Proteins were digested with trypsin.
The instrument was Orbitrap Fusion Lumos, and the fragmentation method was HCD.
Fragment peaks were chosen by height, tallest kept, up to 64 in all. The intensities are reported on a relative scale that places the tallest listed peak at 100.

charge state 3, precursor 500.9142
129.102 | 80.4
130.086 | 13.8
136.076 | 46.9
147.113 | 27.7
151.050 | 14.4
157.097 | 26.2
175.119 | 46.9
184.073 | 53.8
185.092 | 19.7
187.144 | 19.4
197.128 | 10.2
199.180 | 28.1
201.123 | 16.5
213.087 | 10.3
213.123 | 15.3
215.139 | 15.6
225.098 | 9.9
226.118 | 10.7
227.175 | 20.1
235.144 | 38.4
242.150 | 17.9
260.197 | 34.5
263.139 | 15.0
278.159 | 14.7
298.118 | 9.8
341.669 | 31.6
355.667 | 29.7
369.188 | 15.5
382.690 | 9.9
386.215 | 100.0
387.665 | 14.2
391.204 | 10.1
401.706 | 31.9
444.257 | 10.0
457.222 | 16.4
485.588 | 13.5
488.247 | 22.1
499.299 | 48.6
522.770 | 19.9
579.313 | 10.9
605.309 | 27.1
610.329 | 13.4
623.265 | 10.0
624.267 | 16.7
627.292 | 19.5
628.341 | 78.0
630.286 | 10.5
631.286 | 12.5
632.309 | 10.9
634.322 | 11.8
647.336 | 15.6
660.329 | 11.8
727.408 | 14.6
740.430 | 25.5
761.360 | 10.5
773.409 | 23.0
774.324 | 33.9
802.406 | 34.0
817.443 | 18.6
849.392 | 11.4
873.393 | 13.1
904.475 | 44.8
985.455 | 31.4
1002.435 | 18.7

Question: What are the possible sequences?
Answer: FLHDNM(+15.99)VEIPNR
Match confidence: secure

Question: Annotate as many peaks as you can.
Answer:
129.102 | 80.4 n/a
130.086 | 13.8 n/a
136.076 | 46.9 n/a
147.113 | 27.7 n/a
151.050 | 14.4 n/a
157.097 | 26.2 n/a
175.119 | 46.9 y1
184.073 | 53.8 n/a
185.092 | 19.7 n/a
187.144 | 19.4 n/a
197.128 | 10.2 n/a
199.180 | 28.1 n/a
201.123 | 16.5 n/a
213.087 | 10.3 n/a
213.123 | 15.3 n/a
215.139 | 15.6 n/a
225.098 | 9.9 n/a
226.118 | 10.7 n/a
227.175 | 20.1 n/a
235.144 | 38.4 n/a
242.150 | 17.9 n/a
260.197 | 34.5 n/a
263.139 | 15.0 n/a
278.159 | 14.7 n/a
298.118 | 9.8 n/a
341.669 | 31.6 n/a
355.667 | 29.7 n/a
369.188 | 15.5 y3-NH3
382.690 | 9.9 n/a
386.215 | 100.0 y3
387.665 | 14.2 b6²⁺
391.204 | 10.1 n/a
401.706 | 31.9 n/a
444.257 | 10.0 n/a
457.222 | 16.4 n/a
485.588 | 13.5 n/a
488.247 | 22.1 n/a
499.299 | 48.6 y4
522.770 | 19.9 n/a
579.313 | 10.9 n/a
605.309 | 27.1 n/a
610.329 | 13.4 y5-H2O
623.265 | 10.0 n/a
624.267 | 16.7 n/a
627.292 | 19.5 b5
628.341 | 78.0 y5
630.286 | 10.5 n/a
631.286 | 12.5 n/a
632.309 | 10.9 n/a
634.322 | 11.8 n/a
647.336 | 15.6 n/a
660.329 | 11.8 n/a
727.408 | 14.6 y6
740.430 | 25.5 n/a
761.360 | 10.5 n/a
773.409 | 23.0 n/a
774.324 | 33.9 b6
802.406 | 34.0 n/a
817.443 | 18.6 n/a
849.392 | 11.4 n/a
873.393 | 13.1 b7
904.475 | 44.8 n/a
985.455 | 31.4 n/a
1002.435 | 18.7 b8

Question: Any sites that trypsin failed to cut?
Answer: No, none.

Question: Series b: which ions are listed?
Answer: b5, b6, b7 and b8.

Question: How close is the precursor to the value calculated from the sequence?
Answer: The expected m/z is 500.9136, making the error +1.1 ppm.